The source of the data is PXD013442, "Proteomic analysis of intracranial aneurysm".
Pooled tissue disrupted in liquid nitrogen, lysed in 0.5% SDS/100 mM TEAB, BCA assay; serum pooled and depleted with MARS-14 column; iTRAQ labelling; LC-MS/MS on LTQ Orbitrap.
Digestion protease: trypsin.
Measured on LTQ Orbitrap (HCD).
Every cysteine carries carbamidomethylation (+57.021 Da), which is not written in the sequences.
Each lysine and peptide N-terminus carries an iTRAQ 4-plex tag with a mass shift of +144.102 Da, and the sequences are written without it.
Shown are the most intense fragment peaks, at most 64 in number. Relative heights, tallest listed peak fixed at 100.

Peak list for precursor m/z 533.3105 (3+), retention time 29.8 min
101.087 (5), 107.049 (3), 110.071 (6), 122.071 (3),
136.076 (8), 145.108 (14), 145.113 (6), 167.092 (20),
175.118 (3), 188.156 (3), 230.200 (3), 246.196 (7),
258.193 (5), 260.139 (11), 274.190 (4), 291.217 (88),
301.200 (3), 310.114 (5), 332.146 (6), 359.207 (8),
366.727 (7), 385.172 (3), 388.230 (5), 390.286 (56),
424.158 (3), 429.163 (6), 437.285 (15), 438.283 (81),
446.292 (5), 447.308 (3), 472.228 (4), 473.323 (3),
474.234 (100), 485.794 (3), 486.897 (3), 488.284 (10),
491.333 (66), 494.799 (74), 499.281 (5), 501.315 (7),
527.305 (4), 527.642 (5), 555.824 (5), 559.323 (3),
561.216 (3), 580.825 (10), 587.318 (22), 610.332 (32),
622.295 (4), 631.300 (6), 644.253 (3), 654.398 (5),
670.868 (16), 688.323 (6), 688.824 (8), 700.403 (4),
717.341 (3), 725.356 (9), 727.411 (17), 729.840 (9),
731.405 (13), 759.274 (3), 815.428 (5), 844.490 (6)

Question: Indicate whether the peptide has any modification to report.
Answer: None.

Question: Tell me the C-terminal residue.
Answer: The residue is lysine (K).

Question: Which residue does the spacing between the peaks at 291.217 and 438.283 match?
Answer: gap=147.066; residue=phenylalanine (F); residue mass=147.068

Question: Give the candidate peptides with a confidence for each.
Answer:
#1 ITEIKDGDFK (confidence 99%)

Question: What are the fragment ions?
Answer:
y1 291.217
y2 438.283
b6²⁺ 494.799
y4 610.332
y9²⁺ 670.868
b5²⁺ 437.285
tag ion 145.108
b8²⁺ 580.825
b3 488.284
y5 725.356
int(IKD) 501.315
y7²⁺ 555.824
y6²⁺ 499.281
int(KD) 388.230
parent-H2O³⁺ M+1 527.642
b1 258.193
parent-H2O³⁺ 527.305
y1-NH3 274.190
b6-H2O²⁺ 485.794
a1 230.200

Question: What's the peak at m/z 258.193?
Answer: The ion b1 gives the peak at m/z 258.193; it corresponds to the first residue (I), charge 1+.

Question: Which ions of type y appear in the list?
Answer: y1, y2, y4, y5, y6, y7 and y9.